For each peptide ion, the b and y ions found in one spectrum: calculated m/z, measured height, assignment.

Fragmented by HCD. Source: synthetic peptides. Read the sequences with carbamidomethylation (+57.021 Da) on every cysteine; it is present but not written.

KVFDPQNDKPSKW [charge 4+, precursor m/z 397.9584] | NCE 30
490.266  100 "b4"
517.277  66 "y4"
375.239  37 "b3"
437.725  37 "y7^2"
205.097  31 "y1"
550.280  22 "y9^2"
367.189  21 "y9^3"
259.142  19 "y4^2"
380.703  18 "y6^2"
333.192  16 "y2"
228.171  15 "b2"
420.224  15 "y3"
645.372  10 "y5"
323.190  9 "y5^2"
501.754  6 "y8^2"
760.399  4 "y6"
874.442  4 "y7"
587.319  3 "b5"

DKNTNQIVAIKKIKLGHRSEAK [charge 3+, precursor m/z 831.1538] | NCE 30
1124.666  100 "y20^2"
218.150  60 "y2"
1067.645  60 "y19^2"
839.528  53 "y15^2"
896.070  47 "y16^2"
897.490  47 "y8"
1017.121  47 "y18^2"
244.129  40 "b2"
784.406  40 "y7"
147.113  33 "y1"
1025.585  33 "y9"
789.994  27 "y14^2"
960.099  27 "y17^2"
347.193  20 "y3"
358.172  20 "b3"
633.886  20 "y11^2"
733.938  20 "b13^2"
1138.669  20 "y10"
459.220  13 "b4"
697.933  13 "y12^2"
727.385  13 "y6"
1097.595  13 "b10"
677.396  7 "b12^2"
797.986  7 "b14^2"
854.528  7 "b15^2"
984.511  7 "b9"

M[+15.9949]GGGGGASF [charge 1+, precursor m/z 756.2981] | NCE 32
504.187  100 "b7"
253.118  81 "y2"
376.129  81 "b5"
205.064  78 "b2"
433.150  78 "b6"
319.107  74 "b4"
591.219  63 "b8"
262.086  59 "b3"
552.241  44 "y7"

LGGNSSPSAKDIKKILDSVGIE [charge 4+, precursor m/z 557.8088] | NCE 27
148.060  100 "y1"
656.697  74 "b20^3"
984.542  35 "b20^2"
694.392  28 "b21^3"
171.113  15 "b2"
637.690  9 "b19^3"
261.145  8 "y2"
705.715  8 "y21^3"
956.031  6 "b19^2"
342.177  4 "b4"
686.707  4 "y20^3"
228.134  3 "b3"
318.166  3 "y3"
900.509  3 "y17^2"
429.209  2 "b5"
507.746  2 "b11^2"
604.667  2 "b18^3"
607.871  2 "y11^2"
856.993  2 "y16^2"
516.241  1 "b6"
748.925  1 "b15^2"
805.467  1 "b16^2"

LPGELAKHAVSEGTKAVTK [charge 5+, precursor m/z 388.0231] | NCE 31
147.113  100 "y1"
418.266  83 "y4"
248.160  76 "y2"
460.756  68 "y9^2"
575.988  63 "y17^3"
409.895  49 "y12^3"
614.338  48 "y12^2"
920.505  48 "y9"
352.719  44 "y7^2"
704.430  43 "y7"
545.809  35 "y11^2"
397.208  34 "b4"
510.292  26 "b5"
513.967  22 "y15^3"
476.272  21 "y14^3"
347.229  19 "y3"
546.361  19 "y5"
459.264  15 "b9^2"
597.332  15 "b18^3"
833.473  15 "y8"
1090.610  13 "y11"
211.144  12 "b2"
713.904  11 "y14^2"
770.446  11 "y15^2"
647.409  10 "y6"
1019.573  10 "y10"